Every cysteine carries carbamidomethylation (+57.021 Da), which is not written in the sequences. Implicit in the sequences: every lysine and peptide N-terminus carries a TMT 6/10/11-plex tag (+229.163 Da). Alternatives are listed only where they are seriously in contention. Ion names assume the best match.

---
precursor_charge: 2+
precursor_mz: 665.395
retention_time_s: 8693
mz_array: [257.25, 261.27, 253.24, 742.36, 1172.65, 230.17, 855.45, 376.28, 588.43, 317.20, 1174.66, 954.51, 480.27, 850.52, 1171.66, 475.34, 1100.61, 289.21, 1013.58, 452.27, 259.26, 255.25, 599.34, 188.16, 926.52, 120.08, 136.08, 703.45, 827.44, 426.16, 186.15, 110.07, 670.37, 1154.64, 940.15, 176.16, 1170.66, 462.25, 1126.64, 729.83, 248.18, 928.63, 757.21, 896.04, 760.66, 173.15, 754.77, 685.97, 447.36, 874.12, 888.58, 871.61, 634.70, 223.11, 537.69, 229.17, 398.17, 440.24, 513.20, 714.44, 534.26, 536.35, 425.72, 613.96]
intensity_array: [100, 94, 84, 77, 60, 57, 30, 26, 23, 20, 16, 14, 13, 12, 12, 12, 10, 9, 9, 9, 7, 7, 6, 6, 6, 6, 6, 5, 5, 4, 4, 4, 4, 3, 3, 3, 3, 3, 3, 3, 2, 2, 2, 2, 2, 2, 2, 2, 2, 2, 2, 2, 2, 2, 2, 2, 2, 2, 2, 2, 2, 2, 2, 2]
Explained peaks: immonium F (120.08), immonium Y (136.08), cleaved tag (230.17), a(1) (289.21), b(1) (317.20), y(1) (376.28), internal YFD (426.16), a(2) (452.27), b(2)-H2O (462.25), y(2) (475.34), b(2) (480.27), y(3) (588.43), a(3) (599.34), y(4) (703.45), b(4) (742.36), a(5) (827.44), y(5) (850.52), b(5) (855.45), a(6) (926.52), b(6) (954.51), y(6) (1013.58)
Likeliest peptide: SYFDLVK - 0.99
Modified residues: only the fixed ones; Chemical formula: C58[13C]8H102N10[15N]2O16; Calculated monoisotopic mass: 1328.7746 Da; Matched intensity: 43%; Bond coverage: 6 of 6; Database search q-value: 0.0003; Taxon: Mytilus galloprovincialis; Measured neutral mass: 1328.775 Da; Order taken from the database: none

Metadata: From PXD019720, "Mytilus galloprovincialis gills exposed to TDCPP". Taxonomy: Mytilus galloprovincialis. Conditions of this sample: run type: fraction series; material: gills; mixed conditions: control, solvent control (acetone) and TDCPP 10 µg/L at 7 and 28 days; extract: high pH reversed-phase peptide fraction; fraction: fraction 6. Enzymatic digestion was performed using trypsin. Run on LTQ Orbitrap Elite.